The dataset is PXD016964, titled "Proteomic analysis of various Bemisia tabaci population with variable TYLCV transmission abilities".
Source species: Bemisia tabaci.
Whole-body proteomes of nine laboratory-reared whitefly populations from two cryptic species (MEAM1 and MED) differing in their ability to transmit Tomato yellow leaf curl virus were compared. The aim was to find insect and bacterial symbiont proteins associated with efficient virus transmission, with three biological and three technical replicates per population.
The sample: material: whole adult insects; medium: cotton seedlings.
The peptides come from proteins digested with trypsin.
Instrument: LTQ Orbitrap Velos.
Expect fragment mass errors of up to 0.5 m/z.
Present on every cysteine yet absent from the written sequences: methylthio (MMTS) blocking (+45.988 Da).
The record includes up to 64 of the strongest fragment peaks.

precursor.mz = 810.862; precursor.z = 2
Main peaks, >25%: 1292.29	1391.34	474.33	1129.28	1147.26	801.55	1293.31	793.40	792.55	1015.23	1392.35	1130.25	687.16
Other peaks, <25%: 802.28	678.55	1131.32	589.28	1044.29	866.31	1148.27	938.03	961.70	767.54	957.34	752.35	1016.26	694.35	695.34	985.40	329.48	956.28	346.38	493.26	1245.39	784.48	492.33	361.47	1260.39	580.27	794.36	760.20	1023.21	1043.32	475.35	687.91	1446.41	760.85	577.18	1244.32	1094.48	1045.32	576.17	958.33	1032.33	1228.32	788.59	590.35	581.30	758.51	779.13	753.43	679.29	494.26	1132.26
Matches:
1. TKVYNCNYDIGER - confident
Elemental formula: C68H105N19O23S2 | Calculated mass: 1619.7072 Da | Bond coverage: 11 of 12 | Protein: Uncharacterized protein (BEMITA_LOCUS2894, A0A9P0A067) | Protein's organism: Bemisia tabaci | Measured neutral mass: 1619.709 Da | Residues the ladder does not order: G11-E12
What each peak is: y4+ or b4-H2O+ = 474.33; b4+ = 492.33; y5+ or b5-NH3+ = 589.28; y6+ = 752.35; y6+ isotope = 753.43; y12++ = 760.20; p-H2O++ = 801.55; y7+ = 866.31; y8+ = 1015.23; y8+ isotope = 1016.26; b8+ = 1032.33; y9+ = 1129.28; y9+ isotope = 1130.25; b9+ = 1147.26; b9+ isotope = 1148.27; b10+ = 1260.39; y10+ = 1292.29; y10+ isotope = 1293.31; y11+ = 1391.34; y11+ isotope = 1392.35; b12+ = 1446.41